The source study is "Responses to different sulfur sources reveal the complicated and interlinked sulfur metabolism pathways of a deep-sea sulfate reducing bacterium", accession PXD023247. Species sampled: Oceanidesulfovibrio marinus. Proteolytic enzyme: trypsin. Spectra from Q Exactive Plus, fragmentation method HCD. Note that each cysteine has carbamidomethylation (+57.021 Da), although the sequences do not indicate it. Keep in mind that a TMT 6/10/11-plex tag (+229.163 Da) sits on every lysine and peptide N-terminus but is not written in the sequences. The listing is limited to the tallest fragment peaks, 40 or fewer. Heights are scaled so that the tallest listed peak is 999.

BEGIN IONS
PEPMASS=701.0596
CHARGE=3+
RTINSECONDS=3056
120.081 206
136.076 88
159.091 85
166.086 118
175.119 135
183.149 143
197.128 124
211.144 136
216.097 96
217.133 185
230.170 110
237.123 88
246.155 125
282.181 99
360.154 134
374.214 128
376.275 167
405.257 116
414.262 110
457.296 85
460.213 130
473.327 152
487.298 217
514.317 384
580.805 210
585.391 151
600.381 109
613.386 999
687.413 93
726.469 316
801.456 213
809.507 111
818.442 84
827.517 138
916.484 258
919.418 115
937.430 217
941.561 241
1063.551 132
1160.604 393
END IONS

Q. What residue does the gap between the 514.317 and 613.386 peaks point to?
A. A residue mass of 99.068, that of valine (V), matches the observed gap of 99.069.

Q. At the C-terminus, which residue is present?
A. R, arginine.

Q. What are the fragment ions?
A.
175.119	y1 +R
246.155	y2 +A
374.214	y3 +Q
487.298	y4 +L
600.381	y5 +I
687.413	y6 +S
801.456	y7 +N
916.484	y8 +D
1063.551	y9 +F
1160.604	y10 +P
580.805	y10++
457.296	b3 +AGV
514.317	b4 +G
613.386	b5 +V
726.469	b6 +I
827.517	b7 +T
941.561	b8 +N
809.507	b7-H2O
585.391	a5
216.097	int TN
360.154	int PFD
120.081	imm(F)
230.170	whole tag

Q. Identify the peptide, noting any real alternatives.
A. AGVGVITNPFDNSILQAR (high, 99%)

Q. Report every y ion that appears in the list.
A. y1, y2, y3, y4, y5, y6, y7, y8, y9 and y10.

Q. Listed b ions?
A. b3, b4, b5, b6, b7 and b8.